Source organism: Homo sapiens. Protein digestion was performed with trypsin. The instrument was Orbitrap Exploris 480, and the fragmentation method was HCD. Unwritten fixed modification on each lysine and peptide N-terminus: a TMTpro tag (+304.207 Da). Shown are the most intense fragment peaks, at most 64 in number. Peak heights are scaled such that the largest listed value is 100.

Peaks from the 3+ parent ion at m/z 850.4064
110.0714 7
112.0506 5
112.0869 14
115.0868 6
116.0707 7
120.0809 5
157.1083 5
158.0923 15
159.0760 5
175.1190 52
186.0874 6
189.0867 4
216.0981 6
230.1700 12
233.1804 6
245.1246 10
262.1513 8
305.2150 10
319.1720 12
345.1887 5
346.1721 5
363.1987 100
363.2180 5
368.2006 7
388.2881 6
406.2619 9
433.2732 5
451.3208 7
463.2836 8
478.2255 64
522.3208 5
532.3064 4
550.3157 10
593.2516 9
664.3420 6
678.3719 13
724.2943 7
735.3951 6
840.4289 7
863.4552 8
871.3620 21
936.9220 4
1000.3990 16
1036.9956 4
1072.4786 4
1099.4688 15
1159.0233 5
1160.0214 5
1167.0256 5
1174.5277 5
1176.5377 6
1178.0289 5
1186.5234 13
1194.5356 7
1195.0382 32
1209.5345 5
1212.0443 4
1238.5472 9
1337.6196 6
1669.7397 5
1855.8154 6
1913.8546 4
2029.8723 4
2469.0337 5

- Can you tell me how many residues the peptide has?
  20 amino acid residues.

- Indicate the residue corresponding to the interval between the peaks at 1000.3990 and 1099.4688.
  With a residue mass of 99.0684, valine (V) matches the gap of 99.0698.

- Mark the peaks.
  [(363.1987, "y3"), (478.2255, "y4"), (175.1190, "y1"), (871.3620, "y7"), (1000.3990, "y8"), (158.0923, "y1-NH3"), (1099.4688, "y9"), (112.0869, "immonium R-NH3"), (678.3719, "b4"), (245.1246, "y2-NH3"), (305.2150, "whole tag"), (550.3157, "b3"), (406.2619, "b1"), (593.2516, "y5"), (1238.5472, "y10-NH3"), (463.2836, "b2"), (262.1513, "y2"), (863.4552, "b6"), (724.2943, "y6"), (186.0874, "internal-QG"), (735.3951, "b5"), (216.0981, "internal-SQ"), (1337.6196, "y11-NH3"), (157.1083, "y1-H2O"), (346.1721, "y3-NH3"), (345.1887, "y3-H2O"), (120.0809, "immonium F"), (1669.7397, "y14-NH3"), (522.3208, "a3"), (189.0867, "internal-TS"), (1072.4786, "y19(2+)"), (532.3064, "b3-H2O")]

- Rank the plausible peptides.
  TGSQGQCTQVRVEFMDDTSR (0.99)

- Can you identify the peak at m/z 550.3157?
  The peak at m/z 550.3157 is the ion b3, which here means the first 3 residues (TGS), charge 1+.

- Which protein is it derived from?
  Small ribosomal subunit protein eS28 (RPS28, P62857), residues 21 to 40.

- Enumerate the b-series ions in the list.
  b1, b2, b3, b4, b5 and b6.